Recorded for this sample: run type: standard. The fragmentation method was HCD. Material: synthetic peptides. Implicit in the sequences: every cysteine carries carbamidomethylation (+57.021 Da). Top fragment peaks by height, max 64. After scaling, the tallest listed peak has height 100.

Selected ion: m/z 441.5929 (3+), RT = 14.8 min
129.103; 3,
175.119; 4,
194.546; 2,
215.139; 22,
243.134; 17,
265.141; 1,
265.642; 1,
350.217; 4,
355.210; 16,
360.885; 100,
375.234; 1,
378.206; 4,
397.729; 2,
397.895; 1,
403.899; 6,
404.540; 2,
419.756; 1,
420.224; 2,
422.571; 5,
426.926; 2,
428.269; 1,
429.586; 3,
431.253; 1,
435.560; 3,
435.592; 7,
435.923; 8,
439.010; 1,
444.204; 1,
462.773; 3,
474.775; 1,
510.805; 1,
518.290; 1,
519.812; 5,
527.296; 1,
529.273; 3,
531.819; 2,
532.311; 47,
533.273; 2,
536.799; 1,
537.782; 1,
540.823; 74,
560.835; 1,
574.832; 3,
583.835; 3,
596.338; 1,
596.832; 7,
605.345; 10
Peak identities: y1 = 175.119, y3 = 375.234, y6²⁺ = 350.217, y7²⁺ = 428.269, y9²⁺ = 540.823, y9³⁺ = 360.885, y10²⁺ = 605.345, y10³⁺ = 403.899, b2 = 243.134, b8²⁺ = 474.775, b9²⁺ = 518.290, b10²⁺ = 574.832, y7-NH3²⁺ = 419.756, y9-H2O²⁺ = 531.819, y9-NH3²⁺ = 532.311, y10-H2O²⁺ = 596.338, y10-NH3²⁺ = 596.832, a2 = 215.139, precursor-H2O³⁺ = 435.592, precursor-NH3³⁺ = 435.923
Suggested sequence: IEPQRPARSLR, probability 0.99
Monoisotopic mass: 1321.7579 Da
Order not shown by the fragments: P3-Q4, P6-R8